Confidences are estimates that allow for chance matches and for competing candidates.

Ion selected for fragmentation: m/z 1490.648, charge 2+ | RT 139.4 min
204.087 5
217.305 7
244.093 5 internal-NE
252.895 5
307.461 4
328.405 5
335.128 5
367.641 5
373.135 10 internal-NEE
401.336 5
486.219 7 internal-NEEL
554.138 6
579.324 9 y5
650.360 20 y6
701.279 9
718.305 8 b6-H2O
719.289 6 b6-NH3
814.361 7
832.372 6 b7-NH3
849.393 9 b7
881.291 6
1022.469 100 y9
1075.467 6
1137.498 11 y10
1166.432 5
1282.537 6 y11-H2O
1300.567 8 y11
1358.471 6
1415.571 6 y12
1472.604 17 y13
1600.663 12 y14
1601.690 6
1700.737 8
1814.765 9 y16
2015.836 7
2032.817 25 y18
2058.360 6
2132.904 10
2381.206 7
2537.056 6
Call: SLYNEELVSMDVQGDYDPC[Carbamidomethyl]DASGFIR, probable
PTMs: carbamidomethylation on C19 | Formula: C127H190N32O47S2 | Calculated monoisotopic mass: 2979.2903 Da | Matched intensity: 67% | Cleavages seen: 11 of 25 | Order not fixed by the main ion series: S1-L7, S9-M10, D11-V12, P18-D20, S22-R26

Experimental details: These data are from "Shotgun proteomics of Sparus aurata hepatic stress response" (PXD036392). The material is from Sparus aurata. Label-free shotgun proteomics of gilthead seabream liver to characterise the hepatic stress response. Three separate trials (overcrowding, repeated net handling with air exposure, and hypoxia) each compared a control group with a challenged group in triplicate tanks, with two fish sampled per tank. Sample details: material: liver; trial: net handling; time: 45 days. Enzyme used for proteolysis: trypsin. Instrument: Q Exactive.